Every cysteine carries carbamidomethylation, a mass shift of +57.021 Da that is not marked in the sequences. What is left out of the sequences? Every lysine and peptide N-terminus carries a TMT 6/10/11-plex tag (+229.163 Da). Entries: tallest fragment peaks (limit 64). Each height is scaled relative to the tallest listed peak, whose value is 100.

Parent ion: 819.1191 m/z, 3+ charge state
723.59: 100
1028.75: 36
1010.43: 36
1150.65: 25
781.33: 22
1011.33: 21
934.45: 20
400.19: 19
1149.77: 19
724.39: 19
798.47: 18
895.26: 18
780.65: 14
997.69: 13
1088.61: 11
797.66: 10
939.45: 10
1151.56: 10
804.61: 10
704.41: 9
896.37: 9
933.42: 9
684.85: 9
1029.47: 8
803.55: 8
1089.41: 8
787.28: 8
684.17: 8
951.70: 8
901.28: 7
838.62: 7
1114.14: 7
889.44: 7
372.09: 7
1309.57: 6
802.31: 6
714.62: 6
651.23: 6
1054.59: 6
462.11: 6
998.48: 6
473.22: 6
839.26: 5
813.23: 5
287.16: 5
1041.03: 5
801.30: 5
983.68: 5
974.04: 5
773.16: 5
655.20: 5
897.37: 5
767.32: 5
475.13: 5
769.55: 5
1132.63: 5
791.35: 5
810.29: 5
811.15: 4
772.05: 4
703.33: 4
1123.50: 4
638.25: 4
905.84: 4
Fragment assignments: 723.59 -> y11++, 1028.75 -> y17++, 1010.43 -> b8, 781.33 -> y12++, 1011.33 -> b8 M+1, 400.19 -> b2, 895.26 -> b7, 997.69 -> b15++, 1088.61 -> y10, 896.37 -> b7 M+1, 933.42 -> b14++, 684.85 -> b9++, 1089.41 -> y10 M+1, 951.70 -> y15++, 838.62 -> y13++, 889.44 -> b13++, 651.23 -> b5, 462.11 -> y4, 813.23 -> prec-H2O+++, 287.16 -> b1, 791.35 -> y7
Likeliest peptide: GLPGPEDDKPTVISELSSR 0.99
Elemental formula: C101[13C]8H181N25[15N]2O36 | Monoisotopic mass: 2454.3372 Da | Precursor mass error: -0.7 ppm | Share of listed intensity explained: 51% | Cleavages seen: 12 of 18 | Protein: SH3 and multiple ankyrin repeat domains protein 3 (SHANK3, Q9BYB0) | Protein positions: 1557-1575 | Protein's organism: Homo sapiens | Residues the ladder does not order: P3-G4, P10-V12, L16-R19

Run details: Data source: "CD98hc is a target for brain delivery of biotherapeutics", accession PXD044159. This one is from Homo sapiens. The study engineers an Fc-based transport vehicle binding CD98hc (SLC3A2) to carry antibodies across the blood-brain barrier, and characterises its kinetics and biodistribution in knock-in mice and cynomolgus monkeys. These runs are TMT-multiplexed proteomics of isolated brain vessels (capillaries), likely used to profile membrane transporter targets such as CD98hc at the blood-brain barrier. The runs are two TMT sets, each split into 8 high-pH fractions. Brain capillaries lysed in DDM buffer, sonicated, reduced/alkylated, TCA-precipitated, LysC/trypsin digested, TMT 10-plex labelled, pooled, high-pH reversed-phase fractionated into 8 fractions; LC-MS2/MS3 on Orbitrap Fusion. Enzyme: trypsin. Acquisition: CID on Orbitrap Fusion. Fragment m/z values are accurate only to about 0.5.